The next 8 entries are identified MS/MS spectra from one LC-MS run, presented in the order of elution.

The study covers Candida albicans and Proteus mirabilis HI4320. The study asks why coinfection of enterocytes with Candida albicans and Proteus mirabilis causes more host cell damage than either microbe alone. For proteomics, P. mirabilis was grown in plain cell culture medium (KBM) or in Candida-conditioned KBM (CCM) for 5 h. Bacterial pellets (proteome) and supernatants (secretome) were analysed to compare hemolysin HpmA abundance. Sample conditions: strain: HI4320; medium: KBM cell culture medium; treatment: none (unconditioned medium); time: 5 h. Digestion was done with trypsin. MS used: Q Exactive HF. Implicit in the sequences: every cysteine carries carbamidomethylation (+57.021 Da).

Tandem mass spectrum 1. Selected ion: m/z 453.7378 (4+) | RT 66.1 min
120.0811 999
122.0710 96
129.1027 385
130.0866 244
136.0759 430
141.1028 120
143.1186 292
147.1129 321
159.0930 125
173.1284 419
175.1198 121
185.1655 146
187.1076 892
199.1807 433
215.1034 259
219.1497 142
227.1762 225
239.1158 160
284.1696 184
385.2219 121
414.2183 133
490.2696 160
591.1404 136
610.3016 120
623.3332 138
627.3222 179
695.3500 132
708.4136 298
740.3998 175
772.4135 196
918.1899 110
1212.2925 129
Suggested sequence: YIHESLESIINQTHK, good
Calculated monoisotopic mass: 1810.9214 Da
Matched peaks:
Imm-Y: 136.08
y1-H2O: 129.10
y1: 147.11
y1-NH3: 130.09
y2: 284.17
y5: 627.32
y6: 740.40
b3: 414.22
y3: 385.22
y5-NH3: 610.30

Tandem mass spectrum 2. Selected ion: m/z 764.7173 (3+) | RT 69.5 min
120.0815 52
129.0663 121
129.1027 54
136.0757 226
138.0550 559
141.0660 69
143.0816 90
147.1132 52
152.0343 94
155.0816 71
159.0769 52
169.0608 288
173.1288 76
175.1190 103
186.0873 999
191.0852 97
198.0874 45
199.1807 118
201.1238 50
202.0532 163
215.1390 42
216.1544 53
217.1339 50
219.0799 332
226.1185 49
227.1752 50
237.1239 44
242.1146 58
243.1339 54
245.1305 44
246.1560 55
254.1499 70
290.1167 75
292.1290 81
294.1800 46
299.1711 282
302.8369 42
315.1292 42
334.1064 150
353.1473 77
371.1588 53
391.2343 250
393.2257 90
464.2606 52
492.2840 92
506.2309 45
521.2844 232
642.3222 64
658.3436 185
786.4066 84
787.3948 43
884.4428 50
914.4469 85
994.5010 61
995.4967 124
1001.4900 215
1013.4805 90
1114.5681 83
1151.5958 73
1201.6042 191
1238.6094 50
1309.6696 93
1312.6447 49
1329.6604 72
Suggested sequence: GQIIETGTYQSLSQQHGAFAR, firm
Calculated monoisotopic mass: 2291.1295 Da
Matched peaks:
b2: 186.09
b2-NH3: 169.06
b3: 299.17
y5: 521.28
Imm-Y: 136.08
y9: 1001.49
y11: 1201.60
y6: 658.34
int(GA): 129.07
int(II-CO): 199.18
y1: 175.12
y3: 393.23
y8: 914.45
y7: 786.41
y10: 1114.57
int(YQ): 292.13
int(SL-CO): 173.13
y12: 1329.66
int(TG-H2O): 141.07
y2: 246.16
int(IE): 243.13
int(TG): 159.08
y4: 464.26
Imm-F: 120.08
int(II): 227.18
int(SL): 201.12
y12-NH3: 1312.64
int(IE-CO): 215.14
Probably mixed in: AM(ox)ASGVSACLATPFK (2+), giving y1 147.11, b2 219.08, b3 290.12, y2 294.18, y3 391.23, y4 492.28, y9 994.50

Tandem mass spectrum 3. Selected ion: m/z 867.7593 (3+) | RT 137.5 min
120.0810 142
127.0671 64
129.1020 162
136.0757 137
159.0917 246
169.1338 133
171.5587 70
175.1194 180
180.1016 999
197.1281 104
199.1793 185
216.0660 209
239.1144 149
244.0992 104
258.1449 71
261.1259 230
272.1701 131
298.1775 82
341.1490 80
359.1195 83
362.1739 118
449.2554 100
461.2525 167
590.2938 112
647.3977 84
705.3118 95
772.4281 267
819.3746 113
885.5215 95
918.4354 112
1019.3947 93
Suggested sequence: IM(ox)TWTPIHTVVSSDVVNDEWQK, good
Calculated monoisotopic mass: 2600.2581 Da
Matched peaks:
Imm-W: 159.09
b2: 261.13
y3: 461.25
y1-H2O: 129.10
b3: 362.17
y6: 819.37
y4: 590.29
y7: 918.44
b2-CH4SO: 197.13
y5: 705.31
int(NDE): 359.12
b3-CH4SO: 298.18
y2-NH3: 258.14

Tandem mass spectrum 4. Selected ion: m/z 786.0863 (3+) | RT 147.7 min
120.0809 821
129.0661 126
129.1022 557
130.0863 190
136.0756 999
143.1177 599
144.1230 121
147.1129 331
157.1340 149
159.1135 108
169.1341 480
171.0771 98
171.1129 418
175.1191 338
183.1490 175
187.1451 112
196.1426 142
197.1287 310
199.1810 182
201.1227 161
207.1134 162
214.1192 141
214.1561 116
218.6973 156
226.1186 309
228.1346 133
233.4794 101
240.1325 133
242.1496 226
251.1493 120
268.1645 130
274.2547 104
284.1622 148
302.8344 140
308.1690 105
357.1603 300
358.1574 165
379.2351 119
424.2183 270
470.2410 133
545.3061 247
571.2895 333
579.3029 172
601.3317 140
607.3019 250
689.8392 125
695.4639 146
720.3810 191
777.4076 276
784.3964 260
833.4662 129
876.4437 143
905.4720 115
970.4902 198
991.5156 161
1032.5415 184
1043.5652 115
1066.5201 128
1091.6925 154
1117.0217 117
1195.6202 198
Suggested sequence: AVPVCIHLGLTPQSVNVFGGYK, good
Calculated monoisotopic mass: 2355.2409 Da
Matched peaks:
Imm-Y: 136.08
Imm-F: 120.08
a2: 143.12
y1-H2O: 129.10
b2: 171.11
y5: 571.29
y1: 147.11
int(PVC): 357.16
b7: 777.41
y4: 424.22
y7: 784.40
int(PVCIH): 607.30
y9: 970.49
y11: 1195.62
int(PVCIHL): 720.38
y1-NH3: 130.09
int(PVCI): 470.24
b3: 268.16
a2 isotope: 144.12
int(HLG): 308.17

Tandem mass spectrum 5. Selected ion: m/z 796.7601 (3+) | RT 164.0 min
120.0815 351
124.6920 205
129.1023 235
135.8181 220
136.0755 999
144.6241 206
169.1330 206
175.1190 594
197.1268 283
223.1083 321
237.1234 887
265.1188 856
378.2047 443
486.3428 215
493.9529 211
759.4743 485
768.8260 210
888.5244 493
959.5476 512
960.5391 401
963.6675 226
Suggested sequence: TYLLGSTASSVVSYAESSVLVVR, good
Calculated monoisotopic mass: 2387.2584 Da
Matched peaks:
Imm-Y: 136.08
a2: 237.12
b2: 265.12
y1: 175.12
y9: 959.55
y8: 888.52
y7: 759.47
b3: 378.20
y4: 486.34

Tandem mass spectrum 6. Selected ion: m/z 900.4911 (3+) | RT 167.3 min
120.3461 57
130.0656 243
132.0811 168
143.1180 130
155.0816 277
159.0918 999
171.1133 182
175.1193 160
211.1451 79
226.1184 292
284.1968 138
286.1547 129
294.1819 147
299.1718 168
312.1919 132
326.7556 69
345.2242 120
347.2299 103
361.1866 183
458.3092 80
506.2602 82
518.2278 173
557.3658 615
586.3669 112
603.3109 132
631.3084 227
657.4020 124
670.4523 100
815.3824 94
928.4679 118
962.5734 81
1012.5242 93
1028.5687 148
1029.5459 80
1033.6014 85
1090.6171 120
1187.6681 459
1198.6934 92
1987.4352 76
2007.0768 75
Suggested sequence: IGQVSSENITVVWVPGAYELPLTVK, good
Calculated monoisotopic mass: 2698.4582 Da
Matched peaks:
Imm-W: 159.09
y5: 557.37
y11: 1187.67
int(PGA): 226.12
int(PG): 155.08
int(PGAYEL): 631.31
b2: 171.11
int(PGAYE): 518.23
b3: 299.17
int(PLT-H2O): 294.18
int(PLT): 312.19
a2: 143.12
int(VW): 286.15
y10: 1090.62
b9: 928.47
y3: 347.23
y6: 670.45
b8: 815.38
y9: 1033.60
int(LP): 211.15
Probably mixed in: AVIVCSTGIGGPSTSIAVEELAQLGIR (3+), giving y1 175.12, b3 284.20, y3 345.22, y4 458.31, y5 586.37, y6 657.40

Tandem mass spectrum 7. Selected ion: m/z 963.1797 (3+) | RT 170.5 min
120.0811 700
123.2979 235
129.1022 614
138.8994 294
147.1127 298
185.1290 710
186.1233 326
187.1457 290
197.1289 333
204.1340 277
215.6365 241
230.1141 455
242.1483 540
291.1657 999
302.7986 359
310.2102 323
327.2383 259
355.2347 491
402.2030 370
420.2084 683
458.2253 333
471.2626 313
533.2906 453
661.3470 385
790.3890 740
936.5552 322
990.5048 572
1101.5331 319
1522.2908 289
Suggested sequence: IALGLTQSELATLAGTTQQSIEQLESGK, good
Calculated monoisotopic mass: 2886.5186 Da
Matched peaks:
y3: 291.17
y7: 790.39
b2: 185.13
y4: 420.21
y1-H2O: 129.10
y9: 990.50
int(QL): 242.15
b4: 355.23
int(TQ): 230.11
y5: 533.29
y6: 661.35
y4-H2O: 402.20
int(QSEL): 458.23
y2-H2O: 186.12
y10-NH3: 1101.53
y1: 147.11
y2: 204.13
a4: 327.24

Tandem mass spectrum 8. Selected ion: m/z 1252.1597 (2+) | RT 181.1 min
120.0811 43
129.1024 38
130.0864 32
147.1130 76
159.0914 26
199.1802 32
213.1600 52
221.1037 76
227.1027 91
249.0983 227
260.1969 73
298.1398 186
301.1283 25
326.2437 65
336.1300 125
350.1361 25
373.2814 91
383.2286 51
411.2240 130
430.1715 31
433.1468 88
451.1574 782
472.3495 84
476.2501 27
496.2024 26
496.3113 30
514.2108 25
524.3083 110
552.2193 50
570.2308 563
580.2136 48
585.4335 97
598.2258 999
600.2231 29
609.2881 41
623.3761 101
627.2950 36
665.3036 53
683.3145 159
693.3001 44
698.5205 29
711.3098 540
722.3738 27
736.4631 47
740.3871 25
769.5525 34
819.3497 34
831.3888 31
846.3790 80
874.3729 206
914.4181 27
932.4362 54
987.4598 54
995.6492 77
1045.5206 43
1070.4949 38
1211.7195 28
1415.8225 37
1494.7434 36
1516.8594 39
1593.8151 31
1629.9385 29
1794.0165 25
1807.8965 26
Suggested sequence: (pyro)-QHSDFLYLTGFSEPEAILVLIK, firm
Calculated monoisotopic mass: 2502.3046 Da
Matched peaks:
b5: 598.23
b4: 451.16
a5: 570.23
b6: 711.31
b2: 249.10
b7: 874.37
int(PEA): 298.14
a6: 683.31
int(PEAI): 411.22
b3: 336.13
int(PEAIL): 524.31
int(PEAILV): 623.38
y5: 585.43
y3: 373.28
int(EP): 227.10
b4-H2O: 433.15
y4: 472.35
a7: 846.38
y9: 995.65
y1: 147.11
a2: 221.10
y2: 260.20
int(ILV): 326.24
b8: 987.46
int(LV): 213.16
b5-H2O: 580.21
b6-H2O: 693.30
Imm-F: 120.08
y14: 1516.86
b9-H2O: 1070.49
y1-H2O: 129.10
y13: 1415.82
y7: 769.55
y1-NH3: 130.09
y15: 1629.94
y6: 698.52
y11: 1211.72
int(SDF): 350.14